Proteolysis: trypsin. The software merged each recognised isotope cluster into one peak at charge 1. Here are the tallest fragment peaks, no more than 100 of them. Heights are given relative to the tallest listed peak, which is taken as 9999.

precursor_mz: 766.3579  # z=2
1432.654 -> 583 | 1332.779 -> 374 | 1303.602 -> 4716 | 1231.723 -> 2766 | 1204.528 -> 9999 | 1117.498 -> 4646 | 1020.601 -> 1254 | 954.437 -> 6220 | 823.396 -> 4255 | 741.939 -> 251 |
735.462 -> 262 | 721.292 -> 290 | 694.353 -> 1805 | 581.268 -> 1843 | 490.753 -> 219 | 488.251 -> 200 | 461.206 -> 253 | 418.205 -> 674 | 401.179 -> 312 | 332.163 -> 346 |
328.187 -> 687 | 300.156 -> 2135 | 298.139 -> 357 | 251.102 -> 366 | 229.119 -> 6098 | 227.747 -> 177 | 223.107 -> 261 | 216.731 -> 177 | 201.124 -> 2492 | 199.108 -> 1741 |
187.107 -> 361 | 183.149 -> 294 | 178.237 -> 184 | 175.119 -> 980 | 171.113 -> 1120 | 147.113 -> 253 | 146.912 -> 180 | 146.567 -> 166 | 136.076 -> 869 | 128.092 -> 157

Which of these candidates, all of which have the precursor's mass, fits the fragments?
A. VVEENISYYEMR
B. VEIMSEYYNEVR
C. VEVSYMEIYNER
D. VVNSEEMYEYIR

VEVSYMEIYNER, labeled C. Matched b and y ions stand at 4 for A, 4 for B, 12 for C and 2 for D.

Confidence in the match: almost certain, 99%
Interpreted peaks: {"1204.528": "y9", "954.437": "y7", "229.119": "b2", "1303.602": "y10", "1117.498": "y8", "823.396": "y6", "201.124": "a2", "581.268": "y4", "694.353": "y5", "175.119": "y1", "136.076": "Y immonium", "328.187": "b3", "418.205": "y3", "1432.654": "y11", "251.102": "int SY", "187.107": "int VS", "401.179": "y3-NH3", "223.107": "int SY-CO"}